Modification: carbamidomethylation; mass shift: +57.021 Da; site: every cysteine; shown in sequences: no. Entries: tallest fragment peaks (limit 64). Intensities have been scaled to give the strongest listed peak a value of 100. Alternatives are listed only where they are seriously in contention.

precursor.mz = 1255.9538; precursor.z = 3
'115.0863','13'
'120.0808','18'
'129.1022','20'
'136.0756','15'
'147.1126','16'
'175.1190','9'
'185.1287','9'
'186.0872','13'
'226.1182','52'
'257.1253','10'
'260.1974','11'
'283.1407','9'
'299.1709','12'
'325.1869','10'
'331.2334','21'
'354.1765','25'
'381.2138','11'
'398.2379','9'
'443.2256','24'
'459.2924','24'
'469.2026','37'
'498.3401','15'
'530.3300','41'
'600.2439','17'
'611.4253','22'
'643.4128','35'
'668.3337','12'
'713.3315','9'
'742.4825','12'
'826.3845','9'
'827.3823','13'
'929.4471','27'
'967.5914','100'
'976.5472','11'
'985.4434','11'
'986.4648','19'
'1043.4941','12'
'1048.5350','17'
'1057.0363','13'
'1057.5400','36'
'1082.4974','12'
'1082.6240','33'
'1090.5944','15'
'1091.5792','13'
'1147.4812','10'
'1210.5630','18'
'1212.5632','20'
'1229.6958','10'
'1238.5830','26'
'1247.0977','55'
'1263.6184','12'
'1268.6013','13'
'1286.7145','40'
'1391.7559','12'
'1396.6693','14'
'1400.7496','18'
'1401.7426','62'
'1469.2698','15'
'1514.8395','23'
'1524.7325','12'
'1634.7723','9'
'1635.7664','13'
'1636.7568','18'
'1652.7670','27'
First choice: LAGSNPQGGFGGPQQQQPQQNMLN[Deamidated]GFDPQVLAQALK at M+1 (likely); or LAGSNPQGGFGGPQQQQPQQN[Deamidated]MLN[Deamidated]GFDPQVLAQALK (unlikely)
Measured neutral mass: 3764.840 Da (M+1 peak)
Fragment ions (top candidate):
- 967.59: y9
- 1401.74: y13
- 226.12: PQ internal
- 530.33: y5
- 1286.71: y12
- 1057.54: y19 2+ 13C
- 643.41: y6
- 1082.62: y10
- 929.45: b10
- 1652.77: b17
- 354.18: PQQ internal
- 443.23: b5
- 459.29: y4
- 1514.84: y14
- 331.23: y3
- 129.10: y1-H2O
- 986.46: b11
- 1636.76: b17-NH3 13C
- 120.08: Imm-F
- 1048.54: y19-NH3 2+
- 147.11: y1
- 1396.67: b15
- 1635.77: b17-NH3
- 186.09: QG internal
- 1057.04: y19 2+
- 1268.60: b14
- 1524.73: b16
- 668.33: b7
- 742.48: y7
- 1043.49: b12
- 260.20: y2
- 1229.70: y11
- 325.19: PQV internal
- 257.13: QQ internal
- 283.14: PQG internal
- 1634.77: b17-H2O
- 185.13: b2

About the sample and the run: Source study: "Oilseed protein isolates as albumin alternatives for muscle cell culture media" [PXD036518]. Experimental condition: organism: Brassica napus; material: rapeseed protein isolate; extract: alkaline extraction, acid precipitation, soluble at pH 7.2, ultrafiltration 3 kDa. Enzyme: trypsin. Spectra from Orbitrap Exploris 480, fragmentation method HCD.